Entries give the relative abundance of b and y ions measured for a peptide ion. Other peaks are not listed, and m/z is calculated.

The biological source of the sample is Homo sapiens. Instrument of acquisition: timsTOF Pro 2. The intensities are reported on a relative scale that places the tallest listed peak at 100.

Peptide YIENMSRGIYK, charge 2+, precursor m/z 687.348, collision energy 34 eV
#1 277.155 | 95% b2
#2 310.176 | 61% y2
#3 406.197 | 100% b3
#4 480.282 | 57% y4
#5 723.415 | 90% y6
#6 894.414 | 98% b7
#7 951.435 | 44% b8
#8 968.498 | 79% y8
#9 1064.519 | 76% b9
#10 1097.541 | 79% y9
#11 1227.583 | 27% b10

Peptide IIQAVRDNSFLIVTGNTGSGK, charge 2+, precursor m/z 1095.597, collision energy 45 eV
#1 449.235 | 26% y5
#2 721.348 | 100% y8
#3 820.416 | 52% y9
#4 1257.695 | 53% b11
#5 1370.779 | 23% b12

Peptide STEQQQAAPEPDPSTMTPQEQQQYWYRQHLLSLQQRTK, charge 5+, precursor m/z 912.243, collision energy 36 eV
#1 318.130 | 43% b3
#2 574.247 | 68% b5
#3 702.305 | 40% b6
#4 773.342 | 93% b7
#5 844.380 | 98% b8
#6 860.495 | 48% y7
#7 1070.475 | 42% b10
#8 1267.157 | 60% y19++
#9 1282.555 | 47% b12
#10 1379.712 | 100% y21++
#11 1430.236 | 62% y22++

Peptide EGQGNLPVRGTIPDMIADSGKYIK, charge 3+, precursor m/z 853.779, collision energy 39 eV
#1 315.130 | 50% b3
#2 348.208 | 100% y6++
#3 497.782 | 81% y9++
#4 611.831 | 54% b12++
#5 669.342 | 67% y12++
#6 717.870 | 55% b14++
#7 804.919 | 62% y15++
#8 810.436 | 49% y7
#9 881.473 | 29% y8
#10 882.969 | 58% y16++
#11 981.030 | 50% y18++
#12 994.557 | 20% y9
#13 1123.104 | 36% y21++
#14 1125.597 | 32% y10
#15 1150.571 | 28% b22++
#16 1222.654 | 21% b12
#17 1337.677 | 11% y12

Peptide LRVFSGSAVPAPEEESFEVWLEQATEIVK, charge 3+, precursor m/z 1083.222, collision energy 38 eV
#1 246.181 | 20% y2
#2 359.265 | 59% y3
#3 409.730 | 61% b8++
#4 488.308 | 50% y4
#5 589.356 | 47% y5
#6 591.835 | 50% b12++
#7 608.832 | 60% y10++
#8 658.366 | 55% y11++
#9 660.383 | 38% b6
#10 660.393 | 56% y6
#11 722.888 | 40% y12++
#12 785.399 | 72% b15++
#13 788.451 | 56% y7
#14 796.422 | 51% y13++
#15 818.452 | 10% b8
#16 828.915 | 100% b16++
#17 917.494 | 38% y8
#18 917.520 | 58% b9
#19 966.971 | 22% b18++
#20 1016.505 | 86% b19++
#21 1030.578 | 40% y9
#22 1082.028 | 50% y18++
#23 1085.610 | 26% b11
#24 1109.544 | 52% b20++
#25 1166.073 | 63% y20++
#26 1166.086 | 46% b21++
#27 1216.657 | 23% y10
#28 1315.726 | 69% y11
#29 1330.156 | 59% b24++
#30 1444.768 | 44% y12
#31 1445.201 | 20% b26++
#32 1501.743 | 20% b27++
#33 1551.277 | 43% b28++

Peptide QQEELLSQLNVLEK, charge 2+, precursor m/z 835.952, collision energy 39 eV
#1 276.155 | 28% y2
#2 386.167 | 55% b3
#3 389.239 | 65% y3
#4 488.308 | 100% y4
#5 515.210 | 50% b4
#6 602.351 | 92% y5
#7 628.294 | 62% b5
#8 715.435 | 37% y6
#9 741.378 | 26% b6
#10 843.493 | 29% y7
#11 930.525 | 87% y8
#12 956.468 | 17% b8
#13 1043.609 | 78% y9
#14 1069.552 | 36% b9
#15 1156.694 | 9% y10
#16 1183.595 | 43% b10
#17 1282.664 | 9% b11
#18 1414.779 | 24% y12